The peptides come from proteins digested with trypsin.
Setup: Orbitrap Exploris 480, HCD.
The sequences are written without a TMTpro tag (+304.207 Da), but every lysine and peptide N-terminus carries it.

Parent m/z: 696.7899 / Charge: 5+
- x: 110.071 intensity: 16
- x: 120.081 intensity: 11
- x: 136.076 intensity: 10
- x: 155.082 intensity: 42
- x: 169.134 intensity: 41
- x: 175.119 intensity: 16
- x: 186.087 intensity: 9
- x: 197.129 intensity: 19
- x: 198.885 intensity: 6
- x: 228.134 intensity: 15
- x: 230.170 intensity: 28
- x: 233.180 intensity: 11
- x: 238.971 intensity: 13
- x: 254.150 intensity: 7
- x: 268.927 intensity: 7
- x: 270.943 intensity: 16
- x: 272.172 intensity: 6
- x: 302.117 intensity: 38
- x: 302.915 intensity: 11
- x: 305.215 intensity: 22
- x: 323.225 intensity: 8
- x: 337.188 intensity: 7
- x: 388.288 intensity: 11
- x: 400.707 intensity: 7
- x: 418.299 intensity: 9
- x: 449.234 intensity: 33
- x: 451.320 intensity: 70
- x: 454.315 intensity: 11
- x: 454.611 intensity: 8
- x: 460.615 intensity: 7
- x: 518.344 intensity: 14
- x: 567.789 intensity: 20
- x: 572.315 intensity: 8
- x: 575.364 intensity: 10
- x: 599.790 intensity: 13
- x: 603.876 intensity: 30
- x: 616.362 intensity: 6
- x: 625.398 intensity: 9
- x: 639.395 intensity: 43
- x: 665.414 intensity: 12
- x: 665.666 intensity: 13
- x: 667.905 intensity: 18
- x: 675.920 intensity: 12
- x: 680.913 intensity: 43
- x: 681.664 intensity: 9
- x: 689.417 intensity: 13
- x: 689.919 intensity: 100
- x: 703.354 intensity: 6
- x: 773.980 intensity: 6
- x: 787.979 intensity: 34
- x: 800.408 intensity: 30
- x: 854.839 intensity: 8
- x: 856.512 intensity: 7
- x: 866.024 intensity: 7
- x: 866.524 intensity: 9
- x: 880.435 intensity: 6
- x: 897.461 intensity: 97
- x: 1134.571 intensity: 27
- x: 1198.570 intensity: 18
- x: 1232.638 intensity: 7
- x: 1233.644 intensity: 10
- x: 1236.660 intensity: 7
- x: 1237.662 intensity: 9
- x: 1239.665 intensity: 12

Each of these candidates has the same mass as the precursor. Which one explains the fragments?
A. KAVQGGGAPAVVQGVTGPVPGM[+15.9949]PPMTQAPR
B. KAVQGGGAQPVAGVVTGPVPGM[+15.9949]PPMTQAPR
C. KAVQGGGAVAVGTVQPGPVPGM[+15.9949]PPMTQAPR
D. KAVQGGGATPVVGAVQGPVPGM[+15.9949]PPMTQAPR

Candidate D.

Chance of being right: 99%
Peak identities: 689.919 = b9^2 | 897.461 = y8 | 680.913 = b9-H2O^2 | 639.395 = b8^2 | 155.082 = int. GP | 169.134 = int. PV-CO | 302.117 = int. PGM[+15.9949] | 787.979 = b11^2 | 449.234 = y8^2 | 603.876 = b7^2 | 800.408 = y7 | 1134.571 = y11-CH4SO | 305.215 = intact tag | 567.789 = y11-CH4SO^2 | 197.129 = int. PV | 1198.570 = y11 | 175.119 = y1 | 228.134 = int. VQ | 518.344 = b4^2 | 599.790 = y11^2 | 454.315 = b3^2 | 575.364 = b6^2 | 1233.644 = y12-CH4SO | 866.524 = b13^2+i | 186.087 = int. QG | 572.315 = y5 | 866.024 = b13^2 | 254.150 = int. GPV | 400.707 = y7^2 | 703.354 = y6 | 880.435 = y8-NH3 | 272.172 = y2